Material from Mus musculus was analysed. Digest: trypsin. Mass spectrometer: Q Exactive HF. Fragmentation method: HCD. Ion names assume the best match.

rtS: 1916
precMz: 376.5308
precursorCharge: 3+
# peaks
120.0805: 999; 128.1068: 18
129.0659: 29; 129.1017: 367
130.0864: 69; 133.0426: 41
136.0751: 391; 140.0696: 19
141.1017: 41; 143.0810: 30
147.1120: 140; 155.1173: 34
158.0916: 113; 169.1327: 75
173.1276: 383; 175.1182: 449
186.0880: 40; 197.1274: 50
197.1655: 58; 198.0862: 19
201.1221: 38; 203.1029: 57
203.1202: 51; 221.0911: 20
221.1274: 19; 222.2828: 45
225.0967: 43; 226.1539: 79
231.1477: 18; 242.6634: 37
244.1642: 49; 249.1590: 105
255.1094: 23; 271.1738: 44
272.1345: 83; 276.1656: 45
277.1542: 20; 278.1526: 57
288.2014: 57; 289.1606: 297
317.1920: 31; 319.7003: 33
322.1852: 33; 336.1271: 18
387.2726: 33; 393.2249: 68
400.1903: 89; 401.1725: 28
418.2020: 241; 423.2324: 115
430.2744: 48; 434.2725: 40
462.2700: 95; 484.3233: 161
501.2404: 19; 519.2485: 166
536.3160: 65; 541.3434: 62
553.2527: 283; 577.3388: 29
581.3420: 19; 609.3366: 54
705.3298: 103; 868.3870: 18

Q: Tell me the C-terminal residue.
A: Arginine (R)

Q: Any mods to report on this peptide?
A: No, none.

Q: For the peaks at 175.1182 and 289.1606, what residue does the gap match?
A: That is a gap of 114.0424, so it matches asparagine (N) (residue mass 114.0429).

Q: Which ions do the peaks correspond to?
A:
ion	m/z
y1	175.1182
y2	289.1606
y3	418.2020
y4	519.2485
b4	462.2700
b5	609.3366
y1-NH3	158.0916
y2-NH3	272.1345
y3-H2O	400.1903
y3-NH3	401.1725
y4-H2O	501.2404
y6-H2O	705.3298
y7-H2O	868.3870
a4	434.2725
a5	581.3420
int. YG	221.0911
int. LY-CO	249.1590
int. LY	277.1542
immonium F	120.0805
immonium Y	136.0751

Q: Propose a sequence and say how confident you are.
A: {"KLYGFTENR": 0.99}

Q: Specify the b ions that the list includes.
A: b4 and b5.

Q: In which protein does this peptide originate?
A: Large ribosomal subunit protein mL44 (Mrpl44, Q9CY73), residues 303 to 311.

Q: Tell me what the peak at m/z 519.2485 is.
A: It is y4 at m/z 519.2485: the last 4 residues (TENR), charge 1+.